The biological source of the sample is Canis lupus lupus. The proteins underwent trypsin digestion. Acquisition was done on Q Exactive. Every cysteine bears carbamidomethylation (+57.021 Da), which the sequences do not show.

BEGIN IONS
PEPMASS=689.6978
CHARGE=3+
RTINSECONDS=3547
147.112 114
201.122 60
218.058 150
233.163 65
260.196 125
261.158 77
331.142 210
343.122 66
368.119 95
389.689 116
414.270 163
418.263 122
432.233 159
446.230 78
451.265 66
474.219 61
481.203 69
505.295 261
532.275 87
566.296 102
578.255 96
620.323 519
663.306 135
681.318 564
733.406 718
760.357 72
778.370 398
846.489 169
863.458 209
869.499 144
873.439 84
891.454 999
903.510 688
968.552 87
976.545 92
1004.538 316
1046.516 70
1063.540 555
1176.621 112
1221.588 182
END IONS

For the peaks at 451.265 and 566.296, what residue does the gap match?
The step is 115.031; aspartate (D) has residue mass 115.027 and matches it.

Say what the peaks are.
y1 at 147.112, y2 at 260.196, y4 at 418.263, y5 at 505.295, y6 at 620.323, y7 at 733.406, y8 at 846.489, y9 at 903.510, y10 at 1063.540, y10^2+ at 532.275, y11 at 1176.621, b2 at 201.122, b4 at 451.265, b5 at 566.296, b6 at 681.318, b7 at 778.370, b7^2+ at 389.689, b8 at 891.454, b8^2+ at 446.230, b9 at 1004.538, b11 at 1221.588, y10-NH3 at 1046.516, b6-H2O at 663.306, b7-H2O at 760.357, b8-H2O at 873.439, a8 at 863.458, a9 at 976.545, int CG at 218.058, int LCG at 331.142, int HDD at 368.119, int LHDD at 481.203

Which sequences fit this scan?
{"SLLHDDPLLCGLLDSSALK": "near certain"}

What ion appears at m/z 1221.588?
The peak at m/z 1221.588 is b11: the first 11 residues (SLLHDDPLLCG), charge 1+.

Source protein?
Fatty acid synthase (A0A8C0RN63), residues 1413 to 1431; it is shared, with other genes numbering 3.

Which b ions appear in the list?
b2, b4, b5, b6, b7, b8, b9 and b11.